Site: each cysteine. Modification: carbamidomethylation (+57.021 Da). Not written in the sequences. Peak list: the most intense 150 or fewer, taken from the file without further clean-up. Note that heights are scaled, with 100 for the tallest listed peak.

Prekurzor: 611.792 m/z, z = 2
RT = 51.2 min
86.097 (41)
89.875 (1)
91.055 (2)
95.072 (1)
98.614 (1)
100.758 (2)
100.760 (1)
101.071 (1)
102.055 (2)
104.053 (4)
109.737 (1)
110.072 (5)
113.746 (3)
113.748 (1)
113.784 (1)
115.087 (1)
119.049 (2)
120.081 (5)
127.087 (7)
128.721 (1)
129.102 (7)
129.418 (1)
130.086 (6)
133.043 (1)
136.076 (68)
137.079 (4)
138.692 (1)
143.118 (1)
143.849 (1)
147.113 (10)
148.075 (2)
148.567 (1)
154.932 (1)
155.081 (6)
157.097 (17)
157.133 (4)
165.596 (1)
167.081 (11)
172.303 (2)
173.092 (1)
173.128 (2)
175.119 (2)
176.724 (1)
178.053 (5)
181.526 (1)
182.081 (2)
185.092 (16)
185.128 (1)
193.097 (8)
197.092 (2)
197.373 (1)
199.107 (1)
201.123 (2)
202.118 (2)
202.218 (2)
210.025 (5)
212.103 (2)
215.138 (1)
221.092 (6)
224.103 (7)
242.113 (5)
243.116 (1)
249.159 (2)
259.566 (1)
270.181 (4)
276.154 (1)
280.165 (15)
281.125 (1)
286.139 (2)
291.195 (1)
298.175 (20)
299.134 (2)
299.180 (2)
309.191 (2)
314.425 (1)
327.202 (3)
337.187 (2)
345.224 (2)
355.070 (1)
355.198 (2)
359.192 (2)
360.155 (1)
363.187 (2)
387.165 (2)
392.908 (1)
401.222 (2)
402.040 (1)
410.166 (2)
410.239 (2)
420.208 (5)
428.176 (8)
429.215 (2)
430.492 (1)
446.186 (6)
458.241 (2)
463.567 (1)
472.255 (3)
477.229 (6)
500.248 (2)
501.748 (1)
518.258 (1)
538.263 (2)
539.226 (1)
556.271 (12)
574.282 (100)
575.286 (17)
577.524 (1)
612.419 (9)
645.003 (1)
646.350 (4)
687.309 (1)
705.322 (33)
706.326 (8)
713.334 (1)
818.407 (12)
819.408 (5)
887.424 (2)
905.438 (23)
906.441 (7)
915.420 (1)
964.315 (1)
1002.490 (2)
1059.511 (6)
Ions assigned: y1 147.113, y2 276.154, y3 363.187, y4 420.208, y5 477.229, y6 574.282, y7 705.322, y8 818.407, y9 905.438, y10 1002.490, y10²⁺ 501.748, y11 1059.511, b2 221.092, b5 518.258, y1-H2O 129.102, y1-NH3 130.086, y6-H2O 556.271, y7-H2O 687.309, y9-H2O 887.424, b4-H2O 387.165, b5-H2O 500.248, a2 193.097, int GP-CO 127.087, int GP 155.081, int PS-CO 157.097, int PS-H2O 167.081, int SL-CO 173.128, int PS 185.092, int SL 201.123, int PGG 212.103, int GPS-H2O 224.103, int GPS 242.113, int PSL-H2O 280.165, int PSL 298.175, int PGGS 299.134, int GPSL 355.198, int PGGSE 428.176, int PSLM 429.215, imm L/I 86.097, imm E 102.055, imm M 104.053, imm Y 136.076, imm Y M+1 137.079, int GPS M+1 243.116, int PSL M+1 299.180, y6 M+1 575.286, y7 M+1 706.326, y8 M+1 819.408, y9 M+1 906.441
Candidates, best first:
- YGPSLMPGGSEK (confidence 0.99)
Calculated mass: 1221.5700 Da; Matched intensity: 79%; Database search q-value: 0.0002; Measured neutral mass: 1221.569 Da; Order taken from the database: none

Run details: Digestion enzyme: trypsin. Spectra from Q Exactive.